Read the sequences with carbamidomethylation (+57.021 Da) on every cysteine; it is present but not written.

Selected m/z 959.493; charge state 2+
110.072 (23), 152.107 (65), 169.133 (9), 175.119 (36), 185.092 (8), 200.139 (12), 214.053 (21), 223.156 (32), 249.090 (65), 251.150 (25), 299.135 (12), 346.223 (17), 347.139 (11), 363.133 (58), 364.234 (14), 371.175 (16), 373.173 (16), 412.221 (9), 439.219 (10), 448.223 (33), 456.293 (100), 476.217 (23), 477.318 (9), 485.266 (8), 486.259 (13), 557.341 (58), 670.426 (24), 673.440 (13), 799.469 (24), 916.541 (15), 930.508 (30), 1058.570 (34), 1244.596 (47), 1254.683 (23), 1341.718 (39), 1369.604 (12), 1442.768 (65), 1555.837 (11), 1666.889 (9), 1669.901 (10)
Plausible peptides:
- TM(+15.99)NITSK(+68.03)QMEITPAIR	high
Mods: oxidation on M2 and crotonylation on K7 | Formula: C81H140N22O27S2 | Bond coverage: 12 of 15 | Protein match: Ribosome-associated factor Y (yfiA, P0AD51) | Taxon: Escherichia coli | Precursor neutral mass: 1916.971 Da | Residues the ladder does not order: T1-M2, P13-I15
Fragment ions:
110.072 23 ?
152.107 65 ?
169.133 9 ?
175.119 36 y1
185.092 8 b2-CH4SO
200.139 12 ?
214.053 21 ?
223.156 32 ?
249.090 65 b2
251.150 25 ?
299.135 12 b3-CH4SO
346.223 17 ?
347.139 11 ?
363.133 58 b3
364.234 14 ?
371.175 16 ?
373.173 16 ?
412.221 9 b4-CH4SO
439.219 10 ?
448.223 33 a4
456.293 100 y4
476.217 23 b4
477.318 9 ?
485.266 8 ?
486.259 13 ?
557.341 58 y5
670.426 24 y6
673.440 13 ?
799.469 24 y7
916.541 15 ?
930.508 30 y8
1058.570 34 y9
1244.596 47 ?
1254.683 23 y10
1341.718 39 y11
1369.604 12 ?
1442.768 65 y12
1555.837 11 ?
1666.889 9 ?
1669.901 10 y14

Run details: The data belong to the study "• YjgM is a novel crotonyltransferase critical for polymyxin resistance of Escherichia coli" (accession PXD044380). The sample was sourced from Escherichia coli. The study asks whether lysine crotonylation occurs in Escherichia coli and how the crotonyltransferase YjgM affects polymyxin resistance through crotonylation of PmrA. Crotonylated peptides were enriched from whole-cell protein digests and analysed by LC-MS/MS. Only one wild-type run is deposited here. Sample details: material: whole-cell protein; genotype: wild type; extract: crotonyl-lysine peptide enrichment. For digestion, trypsin was used. Note that the data were acquired on Q Exactive with HCD fragmentation.